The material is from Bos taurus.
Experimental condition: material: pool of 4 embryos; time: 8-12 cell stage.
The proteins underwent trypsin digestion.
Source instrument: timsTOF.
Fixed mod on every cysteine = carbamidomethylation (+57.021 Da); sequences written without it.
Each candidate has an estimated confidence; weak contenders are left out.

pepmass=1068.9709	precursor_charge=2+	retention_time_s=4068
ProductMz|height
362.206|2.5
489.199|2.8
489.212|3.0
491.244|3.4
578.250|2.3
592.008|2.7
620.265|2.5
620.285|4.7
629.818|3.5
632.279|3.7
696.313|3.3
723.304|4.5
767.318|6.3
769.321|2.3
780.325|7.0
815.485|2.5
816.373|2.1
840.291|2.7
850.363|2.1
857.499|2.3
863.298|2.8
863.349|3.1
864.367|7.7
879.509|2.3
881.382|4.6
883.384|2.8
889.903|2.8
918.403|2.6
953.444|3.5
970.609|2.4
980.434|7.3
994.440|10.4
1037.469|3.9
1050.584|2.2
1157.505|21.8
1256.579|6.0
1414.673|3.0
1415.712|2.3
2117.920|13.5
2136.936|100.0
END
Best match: IMDSFEGTVYQVM(ox)EESQK
Conf.: 0.99
Elemental formula: C91H141N21O34S2; Calculated mass: 2135.9391 Da; Bond coverage: 9 of 17; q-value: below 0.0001; Protein match: TACC3 protein (TACC3, A6QL93); Taxon: Bos taurus; Precursor neutral mass: 2135.927 Da; Stretches of unproven order: I1-E6, Q11-V12, S16-K18
Assignments:
362.21 y_3 +SQK
491.24 y_4 +E
620.29 y_5 +E
767.32 y_6 +M(ox)
994.44 y_8 +QV
1157.51 y_9 +Y
1256.58 y_10 +V
1414.67 y_12 +GT
723.30 b_6
780.33 b_7 +G
881.38 b_8 +T
980.43 b_9 +V
863.35 b_8-H2O
2136.94 precursor